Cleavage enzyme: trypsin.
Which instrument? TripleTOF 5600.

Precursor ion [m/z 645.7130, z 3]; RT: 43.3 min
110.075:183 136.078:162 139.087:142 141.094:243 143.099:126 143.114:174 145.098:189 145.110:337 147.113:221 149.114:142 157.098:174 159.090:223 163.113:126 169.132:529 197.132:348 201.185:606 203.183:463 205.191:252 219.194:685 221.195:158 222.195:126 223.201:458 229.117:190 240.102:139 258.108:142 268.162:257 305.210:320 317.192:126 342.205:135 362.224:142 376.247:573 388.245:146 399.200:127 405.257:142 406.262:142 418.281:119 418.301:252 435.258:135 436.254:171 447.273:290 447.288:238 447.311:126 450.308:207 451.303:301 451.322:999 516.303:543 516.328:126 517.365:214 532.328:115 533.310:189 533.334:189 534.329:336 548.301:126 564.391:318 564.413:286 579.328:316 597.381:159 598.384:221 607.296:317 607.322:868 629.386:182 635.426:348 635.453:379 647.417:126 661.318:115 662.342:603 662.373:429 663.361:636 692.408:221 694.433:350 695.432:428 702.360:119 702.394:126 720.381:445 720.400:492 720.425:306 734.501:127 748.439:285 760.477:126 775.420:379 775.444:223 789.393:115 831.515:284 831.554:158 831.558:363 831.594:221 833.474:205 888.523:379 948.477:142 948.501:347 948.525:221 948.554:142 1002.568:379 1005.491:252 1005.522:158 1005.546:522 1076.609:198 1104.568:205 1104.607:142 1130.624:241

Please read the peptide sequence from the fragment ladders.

The precursor m/z of 645.7130 at charge 3+ translates to a neutral mass of 1934.117 Da.

Here is the y series, read from the C-terminus and starting from water plus a proton (19.018):
y1 451.322: +432.304 = K(+304.21)
y2 564.391: +113.069 = L/I
y4 734.501: +170.110 = a gap that fits A + V, or G + L/I (order open)
y5 831.558: +97.057 = P
Spacing between the final y ion and MH+: 1103.57 = a stretch of undetermined residues

b fragments, read from the N-terminus, starting with one proton (1.007):
b1 376.247: +375.240 = A with the terminal +304.21
b2 447.288: +71.041 = A
b3 607.322: +160.034 = C(+57.02)
b4 720.400: +113.078 = L/I
b5 833.474: +113.074 = L/I
b6 948.501: +115.027 = D
b ion 1104.607: +156.106 = a gap that fits R, or G + V (order open)

Sequence with mass gaps: (itraq8)-AAC(cam)LLD[156.106 Da]P[170.110 Da]LK(itraq8). Any L could be I.

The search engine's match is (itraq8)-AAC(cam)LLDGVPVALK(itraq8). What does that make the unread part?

156.106 Da is GV, whose residues add up to 156.090.
170.110 Da is VA, whose residues add up to 170.106.
Its calculated mass is 1934.148 Da, and the precursor gives 1934.117.

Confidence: probable, 90%
Ion assignments:
451.322 y1
564.391 y2
734.501 y4
831.558 y5
376.247 b1
447.288 b2
607.322 b3
720.400 b4
833.474 b5
948.501 b6
1005.546 b7
1104.607 b8
702.394 b4-H2O
579.328 a3
692.408 a4
1076.609 a8
305.210 cleaved tag